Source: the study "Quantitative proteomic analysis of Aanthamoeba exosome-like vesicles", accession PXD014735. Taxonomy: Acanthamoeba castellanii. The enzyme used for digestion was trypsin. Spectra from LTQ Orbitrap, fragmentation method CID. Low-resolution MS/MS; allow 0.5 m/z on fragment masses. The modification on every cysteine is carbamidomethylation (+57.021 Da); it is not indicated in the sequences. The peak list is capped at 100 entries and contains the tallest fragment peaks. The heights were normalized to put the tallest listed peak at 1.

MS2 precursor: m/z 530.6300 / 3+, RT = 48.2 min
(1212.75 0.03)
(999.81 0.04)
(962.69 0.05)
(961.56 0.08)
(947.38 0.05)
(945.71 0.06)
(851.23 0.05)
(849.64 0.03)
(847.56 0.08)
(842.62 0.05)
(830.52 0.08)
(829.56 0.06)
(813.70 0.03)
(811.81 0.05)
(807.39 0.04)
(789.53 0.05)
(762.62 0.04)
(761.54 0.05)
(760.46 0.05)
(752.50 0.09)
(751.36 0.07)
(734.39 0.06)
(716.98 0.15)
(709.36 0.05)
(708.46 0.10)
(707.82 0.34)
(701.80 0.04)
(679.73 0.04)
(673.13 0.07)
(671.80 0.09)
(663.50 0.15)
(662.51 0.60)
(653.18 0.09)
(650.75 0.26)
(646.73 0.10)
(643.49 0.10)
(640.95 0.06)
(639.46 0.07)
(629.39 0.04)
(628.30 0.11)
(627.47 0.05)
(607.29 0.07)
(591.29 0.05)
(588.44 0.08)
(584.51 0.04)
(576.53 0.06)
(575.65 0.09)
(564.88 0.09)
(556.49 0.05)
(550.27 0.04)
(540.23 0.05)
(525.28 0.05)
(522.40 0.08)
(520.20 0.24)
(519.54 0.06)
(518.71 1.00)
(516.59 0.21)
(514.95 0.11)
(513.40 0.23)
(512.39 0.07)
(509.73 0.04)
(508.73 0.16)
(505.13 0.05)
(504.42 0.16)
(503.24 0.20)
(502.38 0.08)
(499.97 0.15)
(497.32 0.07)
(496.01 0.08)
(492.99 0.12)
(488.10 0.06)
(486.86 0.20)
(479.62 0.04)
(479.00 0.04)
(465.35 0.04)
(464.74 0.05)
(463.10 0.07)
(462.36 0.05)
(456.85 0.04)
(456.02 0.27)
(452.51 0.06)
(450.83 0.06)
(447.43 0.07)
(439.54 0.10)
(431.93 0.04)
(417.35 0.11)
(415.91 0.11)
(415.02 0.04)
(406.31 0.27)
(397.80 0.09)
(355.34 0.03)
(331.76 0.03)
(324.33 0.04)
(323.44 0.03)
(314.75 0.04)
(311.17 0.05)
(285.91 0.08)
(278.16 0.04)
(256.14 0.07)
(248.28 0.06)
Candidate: ASGAEVINSVSLTLTK
Match probability: 99%
PTMs: none
Molecular formula: C68H120N18O25
Calculated monoisotopic mass: 1588.8672 Da
Explained intensity: 22%
Protein: Uncharacterized protein (ACA1_020920, L8GTU9)
Protein positions: 168-183
Protein's organism: Acanthamoeba castellanii
Neutral mass: 1588.868 Da
Stretches of unproven order: A1-V6, N8-V10, T13-L14, T15-K16
Identified fragments: 662.51 [y6] | 514.95 [b6] | 628.30 [b7] | 508.73 [b11 2+] | 564.88 [b12 2+] | 671.80 [b14 2+] | 643.49 [y12-H2O 2+] | 406.31 [b9-H2O 2+] | 415.91 [b5 or y8-H2O 2+] | 707.82 [y14-NH3 2+ or y14-H2O 2+] | 629.39 [b7 iso1] | 663.50 [y6 iso1]